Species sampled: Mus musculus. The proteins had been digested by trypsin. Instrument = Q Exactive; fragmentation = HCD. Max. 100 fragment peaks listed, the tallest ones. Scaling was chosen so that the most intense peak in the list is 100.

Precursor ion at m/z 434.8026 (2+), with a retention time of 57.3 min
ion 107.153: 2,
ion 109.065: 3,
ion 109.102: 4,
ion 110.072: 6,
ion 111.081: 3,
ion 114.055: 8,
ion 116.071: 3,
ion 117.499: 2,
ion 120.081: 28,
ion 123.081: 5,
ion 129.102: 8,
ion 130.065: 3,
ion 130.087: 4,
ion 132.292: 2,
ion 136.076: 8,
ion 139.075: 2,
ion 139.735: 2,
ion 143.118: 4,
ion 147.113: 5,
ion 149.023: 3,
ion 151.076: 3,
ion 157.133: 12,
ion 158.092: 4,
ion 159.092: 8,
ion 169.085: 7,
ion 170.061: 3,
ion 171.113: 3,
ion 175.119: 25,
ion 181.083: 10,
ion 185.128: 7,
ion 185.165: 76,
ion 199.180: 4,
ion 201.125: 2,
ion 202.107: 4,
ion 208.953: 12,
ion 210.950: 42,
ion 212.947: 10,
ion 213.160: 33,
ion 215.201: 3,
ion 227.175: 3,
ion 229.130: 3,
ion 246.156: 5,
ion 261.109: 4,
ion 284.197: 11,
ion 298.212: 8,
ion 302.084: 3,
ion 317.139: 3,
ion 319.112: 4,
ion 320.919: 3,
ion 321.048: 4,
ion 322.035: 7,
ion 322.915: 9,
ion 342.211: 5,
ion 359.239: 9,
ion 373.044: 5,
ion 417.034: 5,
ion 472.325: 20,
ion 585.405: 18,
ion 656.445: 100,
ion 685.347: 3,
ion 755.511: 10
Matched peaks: 175.119 y(1) +R, 246.156 y(2) +A, 359.239 y(3) +L, 472.325 y(4) +L, 585.405 y(5) +L, 656.445 y(6) +A, 755.511 y(7) +V, 213.160 b(2) +LV, 284.197 b(3) +A, 158.092 y(1)-NH3, 229.130 y(2)-NH3, 342.211 y(3)-NH3, 185.165 a(2), 143.118 int. VA-CO, 157.133 int. AL-CO, 171.113 int. VA, 185.128 int. AL, 199.180 int. LL-CO, 227.175 int. LL, 298.212 int. ALL
Putative peptide: LVALLLAR (prob. 0.99)
PTMs: none
Chemical formula: C41H77N11O9
Mass error: +0.1 ppm
Explained intensity: 58%
Observed mass: 867.591 Da
Order taken from the database: none